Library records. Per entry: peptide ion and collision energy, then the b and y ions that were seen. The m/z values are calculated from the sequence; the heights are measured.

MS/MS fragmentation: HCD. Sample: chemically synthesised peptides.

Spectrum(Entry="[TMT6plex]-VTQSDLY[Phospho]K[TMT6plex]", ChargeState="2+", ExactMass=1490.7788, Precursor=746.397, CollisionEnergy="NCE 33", mz_values=[329.239, 376.276, 430.286, 558.345, 582.281, 619.305, 645.377, 732.389, 760.404, 847.416, 873.488, 934.448, 1116.518, 1163.555], intensity_values=[100, 36, 34, 32, 1, 18, 16, 70, 74, 14, 12, 25, 7, 37], label=["b1", "y1", "b2", "b3", "y7^2", "y2", "b4", "y3", "b5", "y4", "b6", "y5", "b7", "y7"])

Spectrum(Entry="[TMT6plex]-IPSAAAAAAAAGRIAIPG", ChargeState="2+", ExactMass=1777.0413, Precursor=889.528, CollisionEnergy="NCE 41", mz_values=[173.092, 343.254, 527.339, 598.376, 654.883, 669.413, 683.420, 740.450, 754.457, 803.486, 811.488, 825.494, 882.525, 896.531, 953.562, 967.568, 1024.599, 1038.605, 1109.643, 1180.680, 1251.717, 1338.749, 1435.802], intensity_values=[22, 100, 6, 6, 7, 7, 4, 6, 5, 2, 4, 5, 7, 10, 5, 15, 3, 13, 11, 11, 5, 6, 97], label=["y2", "b1", "b3", "b4", "b13^2", "b5", "y7", "b6", "y8", "b16^2", "b7", "y9", "b8", "y10", "b9", "y11", "b10", "y12", "y13", "y14", "y15", "y16", "y17"])

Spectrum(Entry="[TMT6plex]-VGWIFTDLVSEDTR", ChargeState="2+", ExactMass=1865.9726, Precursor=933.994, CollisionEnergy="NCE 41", mz_values=[175.119, 276.167, 329.239, 386.260, 391.194, 520.236, 572.339, 607.268, 685.423, 706.337, 819.421, 832.492, 933.540, 1035.495, 1048.567, 1161.651, 1182.564, 1295.648, 1481.727, 1538.749], intensity_values=[19, 100, 19, 27, 6, 2, 32, 4, 20, 2, 22, 7, 2, 2, 20, 3, 5, 3, 1, 4], label=["y1", "y2", "b1", "b2", "y3", "y4", "b3", "y5", "b4", "y6", "y7", "b5", "b6", "y9", "b7", "b8", "y10", "y11", "y12", "y13"])

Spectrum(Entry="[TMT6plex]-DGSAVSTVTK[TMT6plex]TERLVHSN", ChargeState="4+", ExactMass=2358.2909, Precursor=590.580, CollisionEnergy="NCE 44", mz_values=[133.061, 220.093, 345.197, 357.152, 402.219, 489.251, 560.288, 597.672, 635.367, 659.356, 668.389, 707.404, 746.388, 807.462, 847.436, 850.978], intensity_values=[22, 10, 49, 6, 17, 85, 100, 11, 4, 19, 2, 3, 5, 3, 4, 3], label=["y1", "y2", "b1", "y3", "b2", "b3", "b4", "b13^3", "b14^3", "b5", "b15^3", "y10^2", "b6", "y12^2", "b7", "y13^2"])

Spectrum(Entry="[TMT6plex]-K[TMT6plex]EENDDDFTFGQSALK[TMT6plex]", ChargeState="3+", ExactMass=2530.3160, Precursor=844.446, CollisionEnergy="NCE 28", mz_values=[294.218, 358.739, 376.276, 388.247, 423.260, 480.282, 489.360, 490.292, 537.795, 540.816, 560.397, 587.428, 595.309, 614.350, 647.429, 652.822, 716.471, 726.356, 775.488, 776.880, 832.509, 850.414, 878.925, 942.954, 959.556, 979.577, 986.470, 1021.989, 1074.583, 1078.531, 1080.625, 1189.610, 1227.693, 1451.705, 1457.747, 1552.753], intensity_values=[2, 5, 40, 2, 7, 4, 34, 4, 42, 2, 32, 2, 45, 2, 58, 100, 1, 44, 15, 70, 63, 44, 33, 34, 2, 25, 16, 11, 2, 7, 9, 6, 9, 3, 2, 2], label=["b1^2", "b2^2", "y1", "y5^2", "b3^2", "b4^2", "y2", "y7^2", "b5^2", "y8^2", "y3", "b1", "b6^2", "y9^2", "y4", "b7^2", "b2", "b8^2", "y5", "b9^2", "y6", "b10^2", "b11^2", "b12^2", "b4", "y7", "b13^2", "b14^2", "b5", "b15^2", "y8", "b6", "y9", "b8", "y11", "b9"])

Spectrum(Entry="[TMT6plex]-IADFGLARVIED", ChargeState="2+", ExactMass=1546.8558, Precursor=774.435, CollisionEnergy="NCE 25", mz_values=[263.087, 343.254, 376.171, 414.291, 529.318, 537.319, 586.853, 631.341, 643.395, 676.387, 702.378, 707.916, 733.408, 846.492, 872.484, 917.529, 1019.552, 1134.579, 1205.616], intensity_values=[3, 29, 2, 10, 100, 16, 10, 2, 23, 4, 3, 96, 3, 5, 6, 2, 54, 6, 14], label=["y2", "b1", "y3", "b2", "b3", "b8^2", "b9^2", "y5", "b10^2", "b4", "y6", "b11^2", "b5", "b6", "y8", "b7", "y9", "y10", "y11"])

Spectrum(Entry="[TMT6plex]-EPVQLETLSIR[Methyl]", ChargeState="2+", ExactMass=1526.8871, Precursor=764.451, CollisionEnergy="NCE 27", mz_values=[189.135, 302.219, 359.213, 389.251, 456.266, 555.334, 585.348, 603.382, 683.393, 732.425, 796.477, 845.509, 925.519, 973.568, 1139.651, 1169.689, 1226.683], intensity_values=[22, 2, 100, 3, 3, 8, 11, 10, 7, 23, 6, 6, 10, 5, 4, 61, 4], label=["y1", "y2", "b1", "y3", "b2", "b3", "y10^2", "y5", "b4", "y6", "b5", "y7", "b6", "y8", "b8", "y10", "b9"])

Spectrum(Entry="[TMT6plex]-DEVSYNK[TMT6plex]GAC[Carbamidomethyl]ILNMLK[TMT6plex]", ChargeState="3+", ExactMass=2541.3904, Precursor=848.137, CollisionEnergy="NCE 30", mz_values=[345.197, 376.276, 734.443, 791.900, 904.984, 962.006], intensity_values=[50, 100, 50, 100, 50, 50], label=["b1", "y1", "y4", "b10^2", "b12^2", "b13^2"])

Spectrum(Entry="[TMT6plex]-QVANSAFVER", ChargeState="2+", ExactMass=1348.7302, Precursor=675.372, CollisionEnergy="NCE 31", mz_values=[175.119, 304.162, 358.229, 403.230, 457.297, 528.334, 550.298, 621.336, 642.377, 708.367, 729.409, 800.446, 822.410, 893.448, 947.515, 992.516, 1046.583, 1175.626], intensity_values=[100, 8, 91, 6, 47, 26, 6, 10, 28, 14, 33, 92, 23, 69, 82, 89, 30, 46], label=["y1", "y2", "b1", "y3", "b2", "b3", "y4", "y5", "b4", "y6", "b5", "b6", "y7", "y8", "b7", "y9", "b8", "b9"])

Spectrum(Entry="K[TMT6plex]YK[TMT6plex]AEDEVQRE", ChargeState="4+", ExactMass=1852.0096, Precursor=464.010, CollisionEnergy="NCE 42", mz_values=[148.060, 304.162, 432.220, 439.797, 475.315, 521.328, 531.289, 539.837, 597.350, 660.331, 661.871, 775.358, 904.401], intensity_values=[10, 12, 47, 100, 24, 17, 37, 7, 31, 23, 7, 25, 3], label=["y1", "y2", "y3", "b3^2", "b4^2", "b2", "y4", "b5^2", "b6^2", "y5", "b7^2", "y6", "y7"])

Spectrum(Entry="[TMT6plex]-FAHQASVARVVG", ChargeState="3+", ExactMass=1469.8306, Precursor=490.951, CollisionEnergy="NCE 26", mz_values=[293.171, 357.200, 377.239, 392.719, 436.235, 443.759, 448.276, 501.314, 512.288, 585.335, 600.383, 648.872, 687.415, 758.452, 886.510], intensity_values=[23, 81, 3, 42, 16, 6, 39, 26, 3, 94, 19, 3, 94, 100, 19], label=["b3^2", "b4^2", "b1", "b5^2", "b6^2", "y9^2", "b2", "y5", "y10^2", "b3", "y6", "b10^2", "y7", "y8", "y9"])